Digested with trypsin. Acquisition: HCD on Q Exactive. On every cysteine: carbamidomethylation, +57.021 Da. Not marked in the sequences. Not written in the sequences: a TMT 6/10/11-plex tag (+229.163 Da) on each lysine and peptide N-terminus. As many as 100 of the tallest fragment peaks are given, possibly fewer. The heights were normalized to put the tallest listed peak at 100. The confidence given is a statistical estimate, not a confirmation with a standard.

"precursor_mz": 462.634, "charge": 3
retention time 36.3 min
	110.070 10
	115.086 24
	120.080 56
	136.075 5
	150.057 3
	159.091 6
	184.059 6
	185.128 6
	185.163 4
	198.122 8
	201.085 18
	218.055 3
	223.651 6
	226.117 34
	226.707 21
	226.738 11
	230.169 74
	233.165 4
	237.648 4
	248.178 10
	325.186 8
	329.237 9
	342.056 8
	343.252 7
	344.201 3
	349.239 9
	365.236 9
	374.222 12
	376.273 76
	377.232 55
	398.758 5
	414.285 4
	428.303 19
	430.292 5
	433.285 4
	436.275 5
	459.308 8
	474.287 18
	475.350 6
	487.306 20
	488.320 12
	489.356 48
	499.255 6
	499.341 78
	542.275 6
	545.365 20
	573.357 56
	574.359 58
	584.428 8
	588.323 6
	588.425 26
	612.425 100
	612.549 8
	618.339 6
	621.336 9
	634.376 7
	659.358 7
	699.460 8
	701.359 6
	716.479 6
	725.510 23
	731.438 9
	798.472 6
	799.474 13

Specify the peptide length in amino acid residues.
It has 8 residues.

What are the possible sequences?
FPVPQVIK, 99%

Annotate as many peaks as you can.
Imm-F (120.080); tag ion (230.169); int VPQ (325.186); a_1 (349.239); y_1 (376.273); b_1 (377.232); y_5-17(2+) (398.758); b_2 (474.287); y_2 (489.356); a_3 (545.365); b_3 (573.357); y_3 (588.425); y_4-17 (699.460); y_4 (716.479); b_5 (798.472)

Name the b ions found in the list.
b1, b2, b3 and b5.

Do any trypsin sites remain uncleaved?
Missed sites: 0.